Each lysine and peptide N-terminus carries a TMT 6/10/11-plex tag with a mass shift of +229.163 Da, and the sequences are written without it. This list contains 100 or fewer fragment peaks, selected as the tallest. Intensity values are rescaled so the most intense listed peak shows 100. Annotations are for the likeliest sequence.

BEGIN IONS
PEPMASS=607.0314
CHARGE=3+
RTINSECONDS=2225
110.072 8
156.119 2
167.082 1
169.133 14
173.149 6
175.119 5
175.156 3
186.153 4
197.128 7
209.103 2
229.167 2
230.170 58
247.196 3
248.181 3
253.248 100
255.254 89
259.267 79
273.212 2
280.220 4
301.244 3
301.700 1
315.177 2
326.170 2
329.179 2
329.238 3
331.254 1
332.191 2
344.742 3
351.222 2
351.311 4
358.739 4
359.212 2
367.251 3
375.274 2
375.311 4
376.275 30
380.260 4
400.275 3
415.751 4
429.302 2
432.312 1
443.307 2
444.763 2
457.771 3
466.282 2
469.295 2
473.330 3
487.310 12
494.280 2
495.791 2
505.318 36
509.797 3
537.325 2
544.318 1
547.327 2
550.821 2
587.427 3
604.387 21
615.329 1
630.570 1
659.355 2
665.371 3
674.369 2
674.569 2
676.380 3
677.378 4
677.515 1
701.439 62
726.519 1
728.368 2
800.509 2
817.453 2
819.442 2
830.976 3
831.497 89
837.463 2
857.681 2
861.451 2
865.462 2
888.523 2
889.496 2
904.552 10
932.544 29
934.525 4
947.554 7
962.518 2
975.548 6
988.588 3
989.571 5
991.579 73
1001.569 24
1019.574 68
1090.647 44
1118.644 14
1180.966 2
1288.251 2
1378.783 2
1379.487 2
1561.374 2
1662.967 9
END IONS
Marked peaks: y_1 +K = 376.275 | y_2 +E = 505.318 | y_3 +V = 604.387 | y_4 +P = 701.439 | y_4(2+) = 351.222 | y_5 +V = 800.509 | y_7 +TS = 988.588 | b_1 +K = 587.427 | b_2(2+) +E = 358.739 | b_3 +D = 831.497 | b_4 +T = 932.544 | b_5 +S = 1019.574 | b_6 +V = 1118.644 | y_2-H2O = 487.310 | b_4-H2O(2+) = 457.771 | b_5-H2O = 1001.569 | b_6-H2O(2+) = 550.821 | a_4 = 904.552 | a_5 = 991.579 | a_6 = 1090.647 | internal-PVE = 326.170 | whole tag = 230.170
Plausible peptides:
  KEDTSVPVEK (prob. 0.99)
Modified residues: only the fixed ones
Formula: C72[13C]12H142N15[15N]3O25
Mass error: +0.9 ppm
Intensity explained: 55%
Backbone bonds with an ion: 9 of 9
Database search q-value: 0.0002
Measured neutral mass: 1818.072 Da
Residues whose order the peaks leave open: none

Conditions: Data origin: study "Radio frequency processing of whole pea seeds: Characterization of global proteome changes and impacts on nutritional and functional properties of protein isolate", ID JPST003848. The material is from Lathyrus oleraceus subsp. oleraceus. Conditions of this sample: material: seed protein isolate. Digestion was done with trypsin. Spectra were acquired on Q Exactive.